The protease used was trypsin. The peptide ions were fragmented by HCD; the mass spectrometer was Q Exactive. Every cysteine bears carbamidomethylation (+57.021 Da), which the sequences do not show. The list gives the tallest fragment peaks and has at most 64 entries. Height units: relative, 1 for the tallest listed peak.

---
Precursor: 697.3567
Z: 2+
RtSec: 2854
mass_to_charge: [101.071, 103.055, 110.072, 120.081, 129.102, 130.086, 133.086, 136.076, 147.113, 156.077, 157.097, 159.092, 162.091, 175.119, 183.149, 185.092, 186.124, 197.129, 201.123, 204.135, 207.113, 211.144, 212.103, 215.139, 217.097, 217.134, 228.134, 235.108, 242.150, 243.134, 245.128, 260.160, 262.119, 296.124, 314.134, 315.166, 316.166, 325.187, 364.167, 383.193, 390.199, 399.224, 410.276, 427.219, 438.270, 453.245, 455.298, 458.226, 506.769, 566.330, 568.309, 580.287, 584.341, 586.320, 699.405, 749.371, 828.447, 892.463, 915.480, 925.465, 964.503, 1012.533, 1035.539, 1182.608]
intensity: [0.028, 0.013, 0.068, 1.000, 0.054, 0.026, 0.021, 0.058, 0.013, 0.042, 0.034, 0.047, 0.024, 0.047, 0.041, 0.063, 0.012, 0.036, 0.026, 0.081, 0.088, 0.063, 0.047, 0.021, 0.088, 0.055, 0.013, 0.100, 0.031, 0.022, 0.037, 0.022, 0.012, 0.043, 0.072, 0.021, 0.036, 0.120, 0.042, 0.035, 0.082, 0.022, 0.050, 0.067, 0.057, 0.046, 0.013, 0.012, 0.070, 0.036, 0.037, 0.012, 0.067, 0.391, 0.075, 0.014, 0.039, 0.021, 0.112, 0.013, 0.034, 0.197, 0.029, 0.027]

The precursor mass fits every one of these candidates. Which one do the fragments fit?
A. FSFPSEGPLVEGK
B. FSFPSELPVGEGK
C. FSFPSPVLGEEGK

Best fit: B

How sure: 0.99
Peak identities:
* 147.11 = y1 +K
* 204.14 = y2 +G
* 390.20 = y4 +GE
* 586.32 = y6 +PV
* 699.41 = y7 +L
* 828.45 = y8 +E
* 915.48 = y9 +S
* 1012.53 = y10 +P
* 506.77 = y10²⁺
* 235.11 = b2 +FS
* 129.10 = y1-H2O
* 130.09 = y1-NH3
* 186.12 = y2-H2O
* 315.17 = y3-H2O
* 568.31 = y6-H2O
* 217.10 = b2-H2O
* 364.17 = b3-H2O
* 207.11 = a2
* 157.10 = int VG
* 183.15 = int LP-CO
* 185.09 = int PS
* 197.13 = int PV
* 211.14 = int LP
* 215.14 = int EL-CO
* 217.13 = int FP-CO
* 243.13 = int EL
* 245.13 = int FP
* 296.12 = int PSE-H2O
* 314.13 = int PSE
* 383.19 = int PVGE
* 427.22 = int PSEL
* 120.08 = F immonium